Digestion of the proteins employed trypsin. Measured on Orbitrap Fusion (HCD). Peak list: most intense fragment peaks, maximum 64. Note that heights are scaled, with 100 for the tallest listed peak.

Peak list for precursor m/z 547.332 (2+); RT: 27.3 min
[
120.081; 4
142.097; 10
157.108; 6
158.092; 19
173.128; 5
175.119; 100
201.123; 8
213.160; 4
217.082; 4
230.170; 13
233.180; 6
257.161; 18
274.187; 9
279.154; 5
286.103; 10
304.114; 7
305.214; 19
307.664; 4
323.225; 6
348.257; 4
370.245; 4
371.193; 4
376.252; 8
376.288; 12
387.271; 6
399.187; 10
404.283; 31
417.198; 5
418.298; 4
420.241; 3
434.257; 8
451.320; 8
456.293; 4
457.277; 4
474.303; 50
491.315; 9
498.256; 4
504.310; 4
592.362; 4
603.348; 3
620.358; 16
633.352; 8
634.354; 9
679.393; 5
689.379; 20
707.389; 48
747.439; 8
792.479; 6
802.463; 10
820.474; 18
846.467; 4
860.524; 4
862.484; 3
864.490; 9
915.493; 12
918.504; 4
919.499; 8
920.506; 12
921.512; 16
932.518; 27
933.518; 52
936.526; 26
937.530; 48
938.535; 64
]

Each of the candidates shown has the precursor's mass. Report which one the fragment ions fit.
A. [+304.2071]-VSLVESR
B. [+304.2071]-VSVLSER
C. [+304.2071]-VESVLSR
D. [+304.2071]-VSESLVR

Answer: D
How many b and y ions match? 4 for A, 4 for B, 4 for C and 10 for D.

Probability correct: 99%
Identified fragments: y1-H2O 157.108, y1-NH3 158.092, internal SL-CO 173.128, y1 175.119, internal SL 201.123, internal LV 213.160, internal SE 217.082, y2-NH3 257.161, y2 274.187, internal SES-H2O 286.103, internal SES 304.114, tag ion 305.214, y3-NH3 370.245, a1 376.288, y3 387.271, b1 404.283, internal SESL 417.198, y4-H2O 456.293, y4-NH3 457.277, y4 474.303, b2 491.315, a3 592.362, y5 603.348, b3 620.358, a4 679.393, b4-H2O 689.379, b4 707.389, a5 792.479, b5-H2O 802.463, b5 820.474